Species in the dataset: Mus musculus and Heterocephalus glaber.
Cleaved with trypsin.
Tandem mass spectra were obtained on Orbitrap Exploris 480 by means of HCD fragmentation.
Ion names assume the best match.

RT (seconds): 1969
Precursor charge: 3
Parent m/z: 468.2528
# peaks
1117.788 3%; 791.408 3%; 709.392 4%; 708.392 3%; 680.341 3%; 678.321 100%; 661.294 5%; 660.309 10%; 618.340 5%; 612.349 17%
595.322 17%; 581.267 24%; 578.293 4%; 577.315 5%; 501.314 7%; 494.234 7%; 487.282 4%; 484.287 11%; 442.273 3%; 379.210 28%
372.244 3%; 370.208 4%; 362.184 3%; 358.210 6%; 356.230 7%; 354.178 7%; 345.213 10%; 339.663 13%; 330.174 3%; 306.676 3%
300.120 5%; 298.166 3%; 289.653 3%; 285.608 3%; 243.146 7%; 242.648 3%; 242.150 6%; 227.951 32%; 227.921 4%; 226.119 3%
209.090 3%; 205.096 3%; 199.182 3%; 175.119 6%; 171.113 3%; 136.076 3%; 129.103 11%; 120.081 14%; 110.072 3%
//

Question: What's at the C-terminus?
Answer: Arginine (R).

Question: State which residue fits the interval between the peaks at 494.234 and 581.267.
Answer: Subtraction gives 87.033, which matches the residue mass of serine (S) (87.032).

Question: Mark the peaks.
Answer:
120.081,Imm-F
175.119,y1
205.096,int FG
226.119,b2-NH3
242.150,int LQ
242.648,b4++
243.146,b2
298.166,b5-NH3++
300.120,int PSD
306.676,b5++
339.663,y6++
356.230,b3
362.184,y3-NH3
370.208,int LQQ
379.210,y3
484.287,b4
494.234,y4
581.267,y5
595.322,b5-NH3
612.349,b5
660.309,y6-H2O
661.294,y6-NH3
678.321,y6
791.408,y7

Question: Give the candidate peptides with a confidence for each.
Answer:
* NKLQQLPSDFGR (prob. 99%)

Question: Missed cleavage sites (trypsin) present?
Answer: Cleavage was missed after K2, for a total of 1.

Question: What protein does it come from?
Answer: Leucine-rich repeat-containing protein 59 (Lrrc59, A0AAX6REF9, Heterocephalus glaber), residues 72 to 83.

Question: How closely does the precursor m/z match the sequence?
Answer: That is an error of +0.1 ppm, since the calculated m/z is 468.2528.

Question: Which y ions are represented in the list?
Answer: y1, y3, y4, y5, y6 and y7.